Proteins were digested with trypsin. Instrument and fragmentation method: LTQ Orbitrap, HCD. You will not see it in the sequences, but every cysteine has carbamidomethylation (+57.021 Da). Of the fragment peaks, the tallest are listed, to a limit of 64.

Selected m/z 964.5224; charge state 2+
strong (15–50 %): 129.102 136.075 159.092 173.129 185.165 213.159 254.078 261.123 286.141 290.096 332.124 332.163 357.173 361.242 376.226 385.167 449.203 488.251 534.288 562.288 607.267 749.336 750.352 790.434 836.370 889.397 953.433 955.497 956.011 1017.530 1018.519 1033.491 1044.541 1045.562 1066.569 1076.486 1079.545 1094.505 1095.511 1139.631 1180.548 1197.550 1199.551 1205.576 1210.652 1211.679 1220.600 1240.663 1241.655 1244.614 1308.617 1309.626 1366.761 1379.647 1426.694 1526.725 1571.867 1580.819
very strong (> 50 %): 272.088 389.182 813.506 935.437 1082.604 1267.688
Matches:
1. GEVYLVGAGPGDPELLTLK (0.99)
Formula: C88H142N20O28; Theoretical neutral mass: 1927.0302 Da; Intensity explained: 29%; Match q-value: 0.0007; Residues whose order the peaks leave open: G1-V3, P10-D12, P13-L16, T17-K19
Assigned peaks: y1-18 at 129.102, immonium Y at 136.075, b3 at 286.141, y3 at 361.242, internal-VYL at 376.226, b4 at 449.203, a5 at 534.288, b5 at 562.288, y7 at 813.506, precursor-17(2+) at 956.011, y10 at 1082.604, y11 at 1139.631, y12 at 1210.652, y13 at 1267.688, y14 at 1366.761